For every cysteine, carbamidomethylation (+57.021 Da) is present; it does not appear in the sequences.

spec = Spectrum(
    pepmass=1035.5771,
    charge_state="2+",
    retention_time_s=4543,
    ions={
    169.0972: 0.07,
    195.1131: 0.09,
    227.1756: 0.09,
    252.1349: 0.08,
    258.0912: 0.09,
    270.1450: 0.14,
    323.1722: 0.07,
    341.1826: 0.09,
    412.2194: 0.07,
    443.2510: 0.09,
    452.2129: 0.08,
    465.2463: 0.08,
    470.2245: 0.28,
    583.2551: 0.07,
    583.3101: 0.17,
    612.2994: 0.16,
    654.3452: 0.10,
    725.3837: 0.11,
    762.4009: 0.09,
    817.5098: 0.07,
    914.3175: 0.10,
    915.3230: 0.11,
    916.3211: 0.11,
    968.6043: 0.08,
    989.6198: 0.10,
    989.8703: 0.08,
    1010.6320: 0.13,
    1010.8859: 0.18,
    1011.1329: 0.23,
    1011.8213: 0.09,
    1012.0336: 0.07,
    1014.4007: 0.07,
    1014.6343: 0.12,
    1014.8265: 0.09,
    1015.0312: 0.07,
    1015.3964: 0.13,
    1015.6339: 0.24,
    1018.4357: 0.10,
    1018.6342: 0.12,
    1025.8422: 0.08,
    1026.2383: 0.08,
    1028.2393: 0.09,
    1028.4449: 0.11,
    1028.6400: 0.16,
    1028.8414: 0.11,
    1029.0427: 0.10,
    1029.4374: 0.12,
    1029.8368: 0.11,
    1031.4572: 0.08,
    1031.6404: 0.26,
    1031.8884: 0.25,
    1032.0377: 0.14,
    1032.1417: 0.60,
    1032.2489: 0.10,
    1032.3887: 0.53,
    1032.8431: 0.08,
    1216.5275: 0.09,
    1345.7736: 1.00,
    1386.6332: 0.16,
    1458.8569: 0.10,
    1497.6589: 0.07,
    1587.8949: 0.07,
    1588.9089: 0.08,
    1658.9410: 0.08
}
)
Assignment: AAPATAEIPIIFLSALTDQK
Confidence: probable
Modified residues: none
Error: -0.6 ppm
Share of listed intensity explained: 20%
Protein match: Regulatory components of sensory transduction system (slr1305, P72843)
Taxon: Synechocystis sp.
Precursor neutral mass: 2069.140 Da
Stretches of unproven order: A1-T5, P9-L13, S14-K20
Peak labels: 412.2194 b5, 465.2463 b6-18, 612.2994 b7, 725.3837 b8, 762.4009 y7, 1345.7736 y12, 1458.8569 y13, 1587.8949 y14, 1588.9089 y14 M+1, 1658.9410 y15

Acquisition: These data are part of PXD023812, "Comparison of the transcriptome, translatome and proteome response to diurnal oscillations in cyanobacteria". Organism of origin: Synechocystis sp. PCC 6803 substr. GT-I. Experimental condition: strain: PCC 6803 substrain GT-I; material: cells; medium: BG-11; setting: turbidostat photobioreactor, artificial day-night light regime, 7% CO2. Digested with trypsin. Acquisition: HCD on Q Exactive HF.